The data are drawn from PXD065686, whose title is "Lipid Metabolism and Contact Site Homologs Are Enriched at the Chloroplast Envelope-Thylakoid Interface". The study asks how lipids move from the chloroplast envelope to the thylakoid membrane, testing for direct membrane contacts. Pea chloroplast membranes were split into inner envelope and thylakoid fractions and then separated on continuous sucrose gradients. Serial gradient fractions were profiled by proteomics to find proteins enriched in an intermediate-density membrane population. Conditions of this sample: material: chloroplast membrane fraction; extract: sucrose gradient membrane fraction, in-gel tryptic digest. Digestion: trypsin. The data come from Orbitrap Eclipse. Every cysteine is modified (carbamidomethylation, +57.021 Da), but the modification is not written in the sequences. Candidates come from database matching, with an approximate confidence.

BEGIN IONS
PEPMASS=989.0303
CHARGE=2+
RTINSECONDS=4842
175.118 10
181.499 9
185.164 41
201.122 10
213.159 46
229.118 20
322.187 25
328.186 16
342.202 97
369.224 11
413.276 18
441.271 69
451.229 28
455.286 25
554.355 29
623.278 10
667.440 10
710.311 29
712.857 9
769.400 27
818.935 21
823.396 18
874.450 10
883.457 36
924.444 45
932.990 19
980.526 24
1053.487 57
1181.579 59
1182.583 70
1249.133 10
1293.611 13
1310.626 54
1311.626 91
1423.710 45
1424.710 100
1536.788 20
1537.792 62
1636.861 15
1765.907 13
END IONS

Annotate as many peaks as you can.
| m/z | ion |
|---|---|
| 175.12 | y1 +R |
| 322.19 | y2 +F |
| 451.23 | y3 +E |
| 623.28 | y5 +GD |
| 710.31 | y6 +S |
| 823.40 | y7 +L |
| 924.44 | y8 +T |
| 1053.49 | y9 +E |
| 1181.58 | y10 +K |
| 1310.63 | y11 +E |
| 1423.71 | y12 +L |
| 1536.79 | y13 +L |
| 213.16 | b2 +IV |
| 342.20 | b3 +E |
| 441.27 | b4 +V |
| 554.36 | b5 +L |
| 667.44 | b6 +L |
| 874.45 | y15-NH3++ |
| 185.16 | a2 |
| 413.28 | a4 |
| 980.53 | prec-NH3++ |
| 201.12 | int. LS |
| 229.12 | int. VE |
| 328.19 | int. VEV |
| 455.29 | int. EVLL |
| 1182.58 | y10 iso1 |

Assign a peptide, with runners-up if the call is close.
IVEVLLEKETLSGDEFR
Confidence: 99%